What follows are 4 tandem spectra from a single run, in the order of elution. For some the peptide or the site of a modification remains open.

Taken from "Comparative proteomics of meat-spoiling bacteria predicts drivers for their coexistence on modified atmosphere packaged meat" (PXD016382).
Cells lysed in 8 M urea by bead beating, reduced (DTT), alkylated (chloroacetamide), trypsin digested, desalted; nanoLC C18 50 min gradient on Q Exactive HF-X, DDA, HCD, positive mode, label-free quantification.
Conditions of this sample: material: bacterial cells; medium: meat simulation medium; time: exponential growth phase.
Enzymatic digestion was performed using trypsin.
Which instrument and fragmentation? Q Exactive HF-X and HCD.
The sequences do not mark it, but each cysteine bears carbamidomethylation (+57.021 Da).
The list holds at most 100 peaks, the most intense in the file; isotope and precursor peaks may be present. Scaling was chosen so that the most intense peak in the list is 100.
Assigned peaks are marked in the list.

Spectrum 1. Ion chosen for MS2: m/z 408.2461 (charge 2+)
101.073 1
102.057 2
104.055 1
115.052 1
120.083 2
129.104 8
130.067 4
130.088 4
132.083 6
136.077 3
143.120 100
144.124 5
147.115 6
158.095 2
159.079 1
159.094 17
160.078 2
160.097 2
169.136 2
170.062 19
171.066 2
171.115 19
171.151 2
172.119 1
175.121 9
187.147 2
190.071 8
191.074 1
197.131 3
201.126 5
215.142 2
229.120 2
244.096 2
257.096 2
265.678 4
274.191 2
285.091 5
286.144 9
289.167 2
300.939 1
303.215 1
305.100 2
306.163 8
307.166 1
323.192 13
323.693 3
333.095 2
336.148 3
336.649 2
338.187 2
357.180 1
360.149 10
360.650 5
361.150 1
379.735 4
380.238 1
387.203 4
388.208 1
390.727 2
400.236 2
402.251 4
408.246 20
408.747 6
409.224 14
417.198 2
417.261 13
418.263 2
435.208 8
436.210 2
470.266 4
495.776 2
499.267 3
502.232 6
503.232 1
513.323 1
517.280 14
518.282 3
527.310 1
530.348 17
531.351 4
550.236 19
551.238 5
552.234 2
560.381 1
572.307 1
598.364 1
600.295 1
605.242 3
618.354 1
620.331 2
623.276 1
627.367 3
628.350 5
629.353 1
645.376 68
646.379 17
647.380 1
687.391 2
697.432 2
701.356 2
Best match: no confident match

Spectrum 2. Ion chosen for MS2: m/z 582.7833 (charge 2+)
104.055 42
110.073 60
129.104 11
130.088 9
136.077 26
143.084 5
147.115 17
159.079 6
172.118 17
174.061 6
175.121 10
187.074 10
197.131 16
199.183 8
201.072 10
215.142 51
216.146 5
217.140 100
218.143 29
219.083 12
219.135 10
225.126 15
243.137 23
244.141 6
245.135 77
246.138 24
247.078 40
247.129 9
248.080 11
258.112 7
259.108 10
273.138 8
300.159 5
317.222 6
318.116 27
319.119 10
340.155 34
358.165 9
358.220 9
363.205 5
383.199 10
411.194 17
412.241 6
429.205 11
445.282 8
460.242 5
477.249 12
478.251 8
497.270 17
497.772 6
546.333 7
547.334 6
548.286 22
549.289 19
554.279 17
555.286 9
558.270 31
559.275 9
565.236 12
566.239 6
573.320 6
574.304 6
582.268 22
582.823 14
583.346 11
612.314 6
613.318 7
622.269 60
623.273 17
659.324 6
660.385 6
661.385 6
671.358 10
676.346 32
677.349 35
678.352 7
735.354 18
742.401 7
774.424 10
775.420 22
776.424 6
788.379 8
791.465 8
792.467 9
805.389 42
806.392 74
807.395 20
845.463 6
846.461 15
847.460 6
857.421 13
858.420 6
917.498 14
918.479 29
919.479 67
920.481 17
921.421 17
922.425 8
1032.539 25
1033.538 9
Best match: not identified

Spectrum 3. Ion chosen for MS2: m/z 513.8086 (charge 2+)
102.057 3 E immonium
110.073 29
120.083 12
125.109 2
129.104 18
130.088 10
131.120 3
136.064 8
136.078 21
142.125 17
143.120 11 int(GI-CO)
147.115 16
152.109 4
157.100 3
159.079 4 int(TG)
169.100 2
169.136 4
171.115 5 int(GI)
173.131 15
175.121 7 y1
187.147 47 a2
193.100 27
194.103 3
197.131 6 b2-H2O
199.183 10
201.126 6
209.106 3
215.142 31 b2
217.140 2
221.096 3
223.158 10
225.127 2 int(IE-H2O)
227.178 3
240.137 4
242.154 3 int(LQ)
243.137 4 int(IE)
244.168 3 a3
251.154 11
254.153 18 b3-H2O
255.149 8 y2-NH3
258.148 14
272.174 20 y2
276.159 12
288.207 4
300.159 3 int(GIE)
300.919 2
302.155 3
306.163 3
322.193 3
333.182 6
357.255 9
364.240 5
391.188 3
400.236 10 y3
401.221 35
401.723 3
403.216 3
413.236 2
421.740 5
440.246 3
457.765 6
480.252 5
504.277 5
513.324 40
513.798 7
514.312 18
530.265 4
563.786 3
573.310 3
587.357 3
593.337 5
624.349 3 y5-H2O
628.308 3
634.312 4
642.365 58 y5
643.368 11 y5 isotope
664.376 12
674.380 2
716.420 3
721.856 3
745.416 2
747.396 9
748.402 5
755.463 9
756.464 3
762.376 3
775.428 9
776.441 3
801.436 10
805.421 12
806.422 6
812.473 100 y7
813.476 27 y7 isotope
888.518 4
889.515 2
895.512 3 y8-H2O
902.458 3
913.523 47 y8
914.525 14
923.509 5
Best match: ITGIELQPR (confidence 0.98)
Mods: none
Likely also present: LLHAIFGEK, charge 2, m/z 514.31; its peaks: y1 147.12, b2 227.18, y2 276.16, y3 333.18, b3 364.24, y4 480.25, y5 593.34, y6 664.38, y7 801.44, y8 914.53

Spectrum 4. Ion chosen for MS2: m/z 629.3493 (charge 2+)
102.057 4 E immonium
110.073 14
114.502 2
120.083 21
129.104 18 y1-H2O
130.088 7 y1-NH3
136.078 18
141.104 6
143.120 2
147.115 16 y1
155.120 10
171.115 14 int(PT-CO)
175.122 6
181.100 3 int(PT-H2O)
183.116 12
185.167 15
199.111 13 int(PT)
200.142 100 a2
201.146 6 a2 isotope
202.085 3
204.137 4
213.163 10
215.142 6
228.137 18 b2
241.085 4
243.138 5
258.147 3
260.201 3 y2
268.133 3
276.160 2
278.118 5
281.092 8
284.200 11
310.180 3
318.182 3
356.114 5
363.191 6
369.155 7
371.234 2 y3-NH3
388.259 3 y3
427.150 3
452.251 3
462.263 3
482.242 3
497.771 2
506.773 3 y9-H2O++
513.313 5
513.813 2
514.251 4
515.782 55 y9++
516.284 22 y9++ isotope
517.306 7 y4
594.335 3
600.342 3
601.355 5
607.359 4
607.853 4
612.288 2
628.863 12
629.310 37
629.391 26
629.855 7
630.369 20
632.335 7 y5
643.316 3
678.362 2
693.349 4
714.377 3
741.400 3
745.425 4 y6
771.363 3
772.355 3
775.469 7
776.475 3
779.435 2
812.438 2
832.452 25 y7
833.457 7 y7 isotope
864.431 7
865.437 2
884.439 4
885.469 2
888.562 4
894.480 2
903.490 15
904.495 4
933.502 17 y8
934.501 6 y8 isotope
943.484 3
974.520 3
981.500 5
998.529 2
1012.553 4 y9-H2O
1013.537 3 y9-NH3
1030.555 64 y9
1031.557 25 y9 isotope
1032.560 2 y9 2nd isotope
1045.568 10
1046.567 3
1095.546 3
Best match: NIPTSLDEQIK (confidence 0.99)
Mods: none